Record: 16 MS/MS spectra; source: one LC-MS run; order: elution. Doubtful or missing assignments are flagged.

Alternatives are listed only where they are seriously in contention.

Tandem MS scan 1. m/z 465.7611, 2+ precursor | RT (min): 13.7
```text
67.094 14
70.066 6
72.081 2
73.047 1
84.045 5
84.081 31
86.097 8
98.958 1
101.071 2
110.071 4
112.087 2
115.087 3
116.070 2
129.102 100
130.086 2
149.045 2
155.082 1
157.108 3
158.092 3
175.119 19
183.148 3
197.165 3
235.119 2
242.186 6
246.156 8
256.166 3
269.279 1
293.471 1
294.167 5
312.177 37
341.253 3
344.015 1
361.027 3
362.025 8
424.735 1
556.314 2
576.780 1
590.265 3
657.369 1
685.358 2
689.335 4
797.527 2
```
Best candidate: LKVYDHR
Confidence in the match: low, 45%
Could also be: nothing close
Peak assignments: {"175.12": "y1", "312.18": "y2", "590.27": "y4", "689.34": "y5", "242.19": "b2", "341.25": "b3", "157.11": "y1-H2O", "158.09": "y1-NH3", "294.17": "y2-H2O", "72.08": "imm. V", "84.08": "imm. K-NH3", "86.10": "imm. L/I", "110.07": "imm. H", "112.09": "imm. R-NH3"}

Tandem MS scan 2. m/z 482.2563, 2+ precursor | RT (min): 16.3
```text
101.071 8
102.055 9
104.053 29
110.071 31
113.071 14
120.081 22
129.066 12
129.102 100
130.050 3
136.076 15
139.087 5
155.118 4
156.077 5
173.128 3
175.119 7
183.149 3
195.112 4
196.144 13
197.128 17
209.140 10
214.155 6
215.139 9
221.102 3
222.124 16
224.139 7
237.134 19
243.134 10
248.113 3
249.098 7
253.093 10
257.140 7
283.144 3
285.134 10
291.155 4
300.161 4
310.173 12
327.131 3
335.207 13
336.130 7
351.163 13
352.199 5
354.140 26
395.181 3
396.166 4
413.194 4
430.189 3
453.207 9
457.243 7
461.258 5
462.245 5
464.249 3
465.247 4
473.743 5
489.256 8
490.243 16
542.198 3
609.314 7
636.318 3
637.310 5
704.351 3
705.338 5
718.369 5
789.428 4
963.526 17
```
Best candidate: none found

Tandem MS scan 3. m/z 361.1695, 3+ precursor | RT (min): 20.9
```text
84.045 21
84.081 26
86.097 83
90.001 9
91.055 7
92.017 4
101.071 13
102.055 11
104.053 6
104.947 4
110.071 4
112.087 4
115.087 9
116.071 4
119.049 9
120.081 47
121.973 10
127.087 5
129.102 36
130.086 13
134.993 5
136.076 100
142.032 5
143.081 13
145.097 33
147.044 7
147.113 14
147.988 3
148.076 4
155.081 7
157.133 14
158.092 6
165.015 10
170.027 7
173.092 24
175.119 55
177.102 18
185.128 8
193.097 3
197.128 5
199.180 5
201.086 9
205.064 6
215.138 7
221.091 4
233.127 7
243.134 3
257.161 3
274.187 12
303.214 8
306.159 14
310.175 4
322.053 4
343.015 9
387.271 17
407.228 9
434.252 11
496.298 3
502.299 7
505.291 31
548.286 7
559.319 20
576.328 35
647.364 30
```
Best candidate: no confident match

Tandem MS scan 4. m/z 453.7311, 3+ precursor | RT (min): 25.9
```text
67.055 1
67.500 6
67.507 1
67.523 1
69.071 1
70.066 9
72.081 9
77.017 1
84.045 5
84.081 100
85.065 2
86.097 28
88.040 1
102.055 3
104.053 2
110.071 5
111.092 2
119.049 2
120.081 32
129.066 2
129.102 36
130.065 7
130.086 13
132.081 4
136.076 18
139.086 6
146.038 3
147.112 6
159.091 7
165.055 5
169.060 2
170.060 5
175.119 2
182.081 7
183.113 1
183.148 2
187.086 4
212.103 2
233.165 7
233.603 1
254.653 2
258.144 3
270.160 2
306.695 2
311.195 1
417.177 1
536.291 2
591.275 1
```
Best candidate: no peptide assigned

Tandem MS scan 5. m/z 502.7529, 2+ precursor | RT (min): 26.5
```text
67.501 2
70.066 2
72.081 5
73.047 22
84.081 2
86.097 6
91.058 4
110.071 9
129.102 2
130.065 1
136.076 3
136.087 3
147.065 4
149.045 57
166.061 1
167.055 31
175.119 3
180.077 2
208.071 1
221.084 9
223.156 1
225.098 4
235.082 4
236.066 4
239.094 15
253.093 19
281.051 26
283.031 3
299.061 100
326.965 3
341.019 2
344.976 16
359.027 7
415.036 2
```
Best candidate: unknown

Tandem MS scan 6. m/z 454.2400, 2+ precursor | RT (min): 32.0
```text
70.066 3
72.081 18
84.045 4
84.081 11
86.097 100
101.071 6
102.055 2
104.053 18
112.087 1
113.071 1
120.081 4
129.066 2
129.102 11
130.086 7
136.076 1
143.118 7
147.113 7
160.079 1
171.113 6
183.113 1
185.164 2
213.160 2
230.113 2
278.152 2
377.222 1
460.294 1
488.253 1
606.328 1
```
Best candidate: LGMTQVMK
Confidence in the match: fairly high, 85%
Could also be: nothing close
Chemical formula: C38H70N10O11S2; Calculated mass: 906.4667 Da; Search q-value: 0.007; Order not fixed by the main ion series: L1-G2, T4-Q5
Peak assignments: {"147.11": "y1", "278.15": "y2", "377.22": "y3", "606.33": "y5", "171.11": "b2", "129.10": "y1-H2O", "130.09": "y1-NH3", "488.25": "y4-NH3", "143.12": "a2", "230.11": "int(TQ)", "72.08": "imm. V", "84.05": "imm. Q-NH3", "84.08": "imm. K-NH3", "86.10": "imm. L/I", "101.07": "imm. Q", "104.05": "imm. M"}

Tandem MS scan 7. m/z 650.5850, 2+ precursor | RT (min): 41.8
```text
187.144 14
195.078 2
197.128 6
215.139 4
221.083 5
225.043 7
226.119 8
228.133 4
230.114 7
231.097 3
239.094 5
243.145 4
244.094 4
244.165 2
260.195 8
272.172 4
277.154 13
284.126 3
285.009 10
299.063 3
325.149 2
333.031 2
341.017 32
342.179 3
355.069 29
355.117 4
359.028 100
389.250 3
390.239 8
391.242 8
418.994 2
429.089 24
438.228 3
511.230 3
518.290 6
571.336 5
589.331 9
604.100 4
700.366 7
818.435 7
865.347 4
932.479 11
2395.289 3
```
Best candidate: not identified

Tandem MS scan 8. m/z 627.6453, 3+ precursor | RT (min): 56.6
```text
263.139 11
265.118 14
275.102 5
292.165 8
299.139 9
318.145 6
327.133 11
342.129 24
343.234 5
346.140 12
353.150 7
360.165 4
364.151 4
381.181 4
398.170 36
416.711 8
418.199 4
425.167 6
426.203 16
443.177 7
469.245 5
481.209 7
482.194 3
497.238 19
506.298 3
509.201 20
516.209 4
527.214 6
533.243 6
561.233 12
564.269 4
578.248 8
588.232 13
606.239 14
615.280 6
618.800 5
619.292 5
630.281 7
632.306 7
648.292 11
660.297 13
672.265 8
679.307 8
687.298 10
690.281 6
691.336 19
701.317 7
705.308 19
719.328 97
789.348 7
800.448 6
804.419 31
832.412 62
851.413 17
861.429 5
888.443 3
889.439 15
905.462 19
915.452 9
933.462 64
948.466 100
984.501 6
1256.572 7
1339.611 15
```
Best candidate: not identified

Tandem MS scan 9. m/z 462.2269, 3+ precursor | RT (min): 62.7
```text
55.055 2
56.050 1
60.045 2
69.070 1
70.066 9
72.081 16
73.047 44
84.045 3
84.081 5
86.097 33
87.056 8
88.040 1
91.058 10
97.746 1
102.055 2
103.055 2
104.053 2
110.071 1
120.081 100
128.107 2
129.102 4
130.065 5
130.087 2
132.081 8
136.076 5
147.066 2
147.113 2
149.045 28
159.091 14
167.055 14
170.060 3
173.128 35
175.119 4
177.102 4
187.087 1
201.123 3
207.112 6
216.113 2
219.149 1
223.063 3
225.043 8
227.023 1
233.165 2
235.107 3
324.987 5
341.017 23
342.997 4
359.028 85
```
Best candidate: no confident match

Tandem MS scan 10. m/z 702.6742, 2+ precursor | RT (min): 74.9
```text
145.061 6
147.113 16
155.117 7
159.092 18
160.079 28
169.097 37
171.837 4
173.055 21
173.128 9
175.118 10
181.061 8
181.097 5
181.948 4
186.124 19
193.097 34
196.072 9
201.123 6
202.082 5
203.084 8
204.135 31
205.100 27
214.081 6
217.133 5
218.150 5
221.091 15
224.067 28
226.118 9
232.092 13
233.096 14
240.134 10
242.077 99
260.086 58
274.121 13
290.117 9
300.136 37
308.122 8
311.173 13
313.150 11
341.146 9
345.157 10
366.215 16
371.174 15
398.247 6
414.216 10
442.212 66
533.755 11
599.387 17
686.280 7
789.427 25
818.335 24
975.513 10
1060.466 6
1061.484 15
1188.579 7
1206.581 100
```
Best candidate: unassigned

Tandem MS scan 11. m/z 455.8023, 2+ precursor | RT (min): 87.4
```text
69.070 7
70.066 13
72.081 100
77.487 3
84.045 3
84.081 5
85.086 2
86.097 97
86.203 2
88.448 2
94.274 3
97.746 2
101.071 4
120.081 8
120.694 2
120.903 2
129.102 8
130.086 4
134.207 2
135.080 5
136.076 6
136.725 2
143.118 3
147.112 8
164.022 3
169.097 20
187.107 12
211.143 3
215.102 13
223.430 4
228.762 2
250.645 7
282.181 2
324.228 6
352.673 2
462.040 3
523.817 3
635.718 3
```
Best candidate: no peptide assigned

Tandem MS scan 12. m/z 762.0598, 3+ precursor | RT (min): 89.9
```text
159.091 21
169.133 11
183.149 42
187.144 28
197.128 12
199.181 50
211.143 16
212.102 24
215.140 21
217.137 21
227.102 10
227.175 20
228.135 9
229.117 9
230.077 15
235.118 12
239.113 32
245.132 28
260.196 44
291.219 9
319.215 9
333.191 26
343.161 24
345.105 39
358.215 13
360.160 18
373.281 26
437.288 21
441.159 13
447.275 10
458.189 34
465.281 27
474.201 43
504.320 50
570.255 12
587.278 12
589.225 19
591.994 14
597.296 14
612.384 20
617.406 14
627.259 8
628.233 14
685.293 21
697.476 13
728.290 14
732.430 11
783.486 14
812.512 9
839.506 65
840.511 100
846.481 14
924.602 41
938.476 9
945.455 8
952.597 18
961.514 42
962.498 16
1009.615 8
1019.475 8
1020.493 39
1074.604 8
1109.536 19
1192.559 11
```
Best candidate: not identified

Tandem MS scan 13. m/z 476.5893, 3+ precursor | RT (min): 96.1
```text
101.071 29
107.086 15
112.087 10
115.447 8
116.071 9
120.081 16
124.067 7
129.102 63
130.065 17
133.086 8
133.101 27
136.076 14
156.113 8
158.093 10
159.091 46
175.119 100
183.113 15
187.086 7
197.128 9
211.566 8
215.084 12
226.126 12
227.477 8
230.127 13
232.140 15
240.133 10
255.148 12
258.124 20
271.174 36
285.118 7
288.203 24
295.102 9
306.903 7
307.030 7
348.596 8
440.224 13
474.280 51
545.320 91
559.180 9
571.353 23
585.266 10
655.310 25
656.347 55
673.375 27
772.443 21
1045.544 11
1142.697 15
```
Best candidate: unassigned

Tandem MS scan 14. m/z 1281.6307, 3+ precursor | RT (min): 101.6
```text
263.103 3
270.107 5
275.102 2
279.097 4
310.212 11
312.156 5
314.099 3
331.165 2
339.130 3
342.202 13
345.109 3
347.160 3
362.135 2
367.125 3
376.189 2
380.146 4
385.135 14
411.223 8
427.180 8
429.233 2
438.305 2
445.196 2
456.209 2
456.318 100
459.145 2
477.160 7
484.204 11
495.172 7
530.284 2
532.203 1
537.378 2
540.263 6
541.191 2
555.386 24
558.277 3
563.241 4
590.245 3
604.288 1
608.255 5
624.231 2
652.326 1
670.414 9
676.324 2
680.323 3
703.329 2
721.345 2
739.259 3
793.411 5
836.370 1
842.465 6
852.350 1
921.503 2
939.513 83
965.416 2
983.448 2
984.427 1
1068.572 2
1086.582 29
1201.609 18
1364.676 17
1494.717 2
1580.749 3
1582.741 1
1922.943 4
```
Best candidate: unknown

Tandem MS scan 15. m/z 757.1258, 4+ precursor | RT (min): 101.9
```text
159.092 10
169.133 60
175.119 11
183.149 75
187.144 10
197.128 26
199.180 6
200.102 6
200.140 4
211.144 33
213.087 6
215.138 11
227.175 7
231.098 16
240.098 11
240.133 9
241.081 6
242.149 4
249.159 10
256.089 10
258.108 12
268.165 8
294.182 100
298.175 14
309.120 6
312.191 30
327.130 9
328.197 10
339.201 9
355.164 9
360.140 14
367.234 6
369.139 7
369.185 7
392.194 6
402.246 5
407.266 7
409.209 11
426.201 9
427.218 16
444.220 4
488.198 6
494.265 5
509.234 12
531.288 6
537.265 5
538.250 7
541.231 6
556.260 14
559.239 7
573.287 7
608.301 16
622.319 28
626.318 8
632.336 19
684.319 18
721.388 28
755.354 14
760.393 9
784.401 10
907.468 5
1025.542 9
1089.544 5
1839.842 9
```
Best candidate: YLDSVIKDYEAFHEEIEALQTENLR
Confidence in the match: fairly high, 90%
Could also be: nothing close
Chemical formula: C135H205N33O46; Calculated mass: 3024.4716 Da; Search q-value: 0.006; Order not fixed by the main ion series: Y1-E15, I16-L19, N23-L24
Peak assignments: {"175.12": "y1", "402.25": "y3", "531.29": "y4", "632.34": "y5", "760.39": "y6", "1839.84": "b15", "249.16": "a2"}

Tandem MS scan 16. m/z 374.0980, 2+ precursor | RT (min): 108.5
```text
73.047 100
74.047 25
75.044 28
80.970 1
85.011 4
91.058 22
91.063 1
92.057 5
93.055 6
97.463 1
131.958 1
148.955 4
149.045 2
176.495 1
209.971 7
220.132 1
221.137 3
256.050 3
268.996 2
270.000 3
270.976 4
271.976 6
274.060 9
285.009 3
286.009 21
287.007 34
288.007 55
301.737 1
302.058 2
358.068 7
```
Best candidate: not identified

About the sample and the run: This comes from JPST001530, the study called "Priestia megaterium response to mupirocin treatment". Species: Priestia megaterium NBRC 15308 = ATCC 14581. Proteomic analysis of Priestia megaterium cells on a Q Exactive mass spectrometer. Sample conditions: strain: NBRC 15308 (ATCC 14581). Digested with trypsin. For these measurements the instrument was Q Exactive.